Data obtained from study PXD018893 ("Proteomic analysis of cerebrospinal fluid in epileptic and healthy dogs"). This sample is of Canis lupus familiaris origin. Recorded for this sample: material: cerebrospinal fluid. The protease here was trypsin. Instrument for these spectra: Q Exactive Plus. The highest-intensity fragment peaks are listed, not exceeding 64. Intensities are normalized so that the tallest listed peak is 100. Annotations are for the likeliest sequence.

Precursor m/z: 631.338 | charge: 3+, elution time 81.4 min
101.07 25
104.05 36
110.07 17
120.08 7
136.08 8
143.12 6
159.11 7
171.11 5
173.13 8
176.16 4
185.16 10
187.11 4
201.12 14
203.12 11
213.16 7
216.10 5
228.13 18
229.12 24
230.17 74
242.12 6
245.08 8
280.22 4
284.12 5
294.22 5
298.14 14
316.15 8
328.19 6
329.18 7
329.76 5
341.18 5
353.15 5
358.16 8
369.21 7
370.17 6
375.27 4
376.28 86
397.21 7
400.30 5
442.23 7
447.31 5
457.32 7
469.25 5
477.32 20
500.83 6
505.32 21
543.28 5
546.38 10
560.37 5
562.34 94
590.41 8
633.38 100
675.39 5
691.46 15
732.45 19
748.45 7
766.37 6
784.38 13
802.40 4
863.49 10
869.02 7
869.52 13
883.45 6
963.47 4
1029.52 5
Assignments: 101.07 = Imm-Q, 104.05 = Imm-M, 143.12 = int. VA-CO, 159.11 = int. SV-CO, 171.11 = int. VA, 187.11 = int. SV, 201.12 = a2, 216.10 = int. QS, 228.13 = int. VQ, 229.12 = b2, 230.17 = cleaved tag, 298.14 = b3-H2O, 316.15 = b3, 329.18 = int. TVQ, 376.28 = y1, 397.21 = b4-H2O, 505.32 = y2, 543.28 = b5, 562.34 = y3, 633.38 = y4, 732.45 = y5, 784.38 = b8-H2O, 802.40 = b8, 863.49 = y6, 883.45 = b9-H2O, 1029.52 = b10
Proposed peptide: IDSVQSATVQMVAGEK[+229.1629]
Est. probability: 99%
Modifications: a TMT 6/10/11-plex tag on K16; Monoisotopic mass: 1890.9924 Da; Explained intensity: 69%; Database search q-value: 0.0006